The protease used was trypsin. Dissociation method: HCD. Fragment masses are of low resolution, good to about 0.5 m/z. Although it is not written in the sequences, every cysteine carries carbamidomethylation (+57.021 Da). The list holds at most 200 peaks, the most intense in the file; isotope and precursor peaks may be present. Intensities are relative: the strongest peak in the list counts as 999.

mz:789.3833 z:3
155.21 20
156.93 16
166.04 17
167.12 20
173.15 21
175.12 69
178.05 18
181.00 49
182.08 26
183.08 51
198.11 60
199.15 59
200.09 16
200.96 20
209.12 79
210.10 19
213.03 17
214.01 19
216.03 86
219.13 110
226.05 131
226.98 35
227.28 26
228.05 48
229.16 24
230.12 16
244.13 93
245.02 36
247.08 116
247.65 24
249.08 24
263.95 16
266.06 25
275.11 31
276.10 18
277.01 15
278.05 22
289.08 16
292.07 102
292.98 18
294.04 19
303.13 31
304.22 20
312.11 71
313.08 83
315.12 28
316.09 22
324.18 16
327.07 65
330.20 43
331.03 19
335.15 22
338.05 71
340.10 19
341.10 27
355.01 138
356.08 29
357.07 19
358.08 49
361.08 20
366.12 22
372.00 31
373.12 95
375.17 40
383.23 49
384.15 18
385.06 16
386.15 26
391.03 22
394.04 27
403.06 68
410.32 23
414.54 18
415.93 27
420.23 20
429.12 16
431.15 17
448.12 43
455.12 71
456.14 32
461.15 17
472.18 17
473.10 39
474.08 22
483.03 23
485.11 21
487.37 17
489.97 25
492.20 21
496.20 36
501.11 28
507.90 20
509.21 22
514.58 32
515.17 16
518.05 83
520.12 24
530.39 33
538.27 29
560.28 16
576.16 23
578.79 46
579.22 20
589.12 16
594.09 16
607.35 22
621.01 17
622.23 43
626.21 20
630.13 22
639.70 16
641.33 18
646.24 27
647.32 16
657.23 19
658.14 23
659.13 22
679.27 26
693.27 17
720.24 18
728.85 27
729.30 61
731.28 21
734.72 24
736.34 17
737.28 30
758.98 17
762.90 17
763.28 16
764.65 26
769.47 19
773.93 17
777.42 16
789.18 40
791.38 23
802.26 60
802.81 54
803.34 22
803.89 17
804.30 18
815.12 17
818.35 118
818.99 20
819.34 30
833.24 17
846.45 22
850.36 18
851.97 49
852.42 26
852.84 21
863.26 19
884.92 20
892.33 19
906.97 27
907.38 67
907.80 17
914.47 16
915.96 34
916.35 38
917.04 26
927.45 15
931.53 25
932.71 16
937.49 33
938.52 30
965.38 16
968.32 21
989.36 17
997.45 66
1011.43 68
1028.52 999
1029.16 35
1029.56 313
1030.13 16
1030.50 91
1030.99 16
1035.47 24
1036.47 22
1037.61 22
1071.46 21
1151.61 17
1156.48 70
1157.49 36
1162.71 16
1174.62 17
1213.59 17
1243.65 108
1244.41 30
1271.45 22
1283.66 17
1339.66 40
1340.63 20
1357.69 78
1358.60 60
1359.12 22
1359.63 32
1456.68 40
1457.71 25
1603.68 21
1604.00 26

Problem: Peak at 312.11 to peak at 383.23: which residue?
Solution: Gap: 71.12 | Match: alanine (A) | Residue mass: 71.04

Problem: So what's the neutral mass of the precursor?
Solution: By the relation M = (m/z − 1.00728) × 3, M is 2365.128 Da.

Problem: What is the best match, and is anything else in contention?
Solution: {"ENEYQVFVNSKPICQFAHR": "99%"}

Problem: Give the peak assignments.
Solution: {"175.12": "y1 +R", "312.11": "y2 +H", "383.23": "y3 +A", "818.35": "y6 +CQF", "931.53": "y7 +I", "1028.52": "y8 +P", "578.79": "y9++ +K", "1243.65": "y10 +S", "1357.69": "y11 +N", "1456.68": "y12 +V", "728.85": "y12++", "851.97": "y14++ +VF", "915.96": "y15++ +Q", "244.13": "b2 +EN", "373.12": "b3 +E", "226.05": "b2-H2O", "355.01": "b3-H2O", "518.05": "b4-H2O", "646.24": "b5-H2O", "216.03": "a2", "384.15": "y3 isotope", "932.71": "y7 isotope", "1358.60": "y11 isotope", "1457.71": "y12 isotope"}

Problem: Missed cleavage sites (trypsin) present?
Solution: No, none.

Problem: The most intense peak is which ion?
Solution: The signal at m/z 1028.52 is annotated y8: the last 8 residues (PICQFAHR), charge 1+.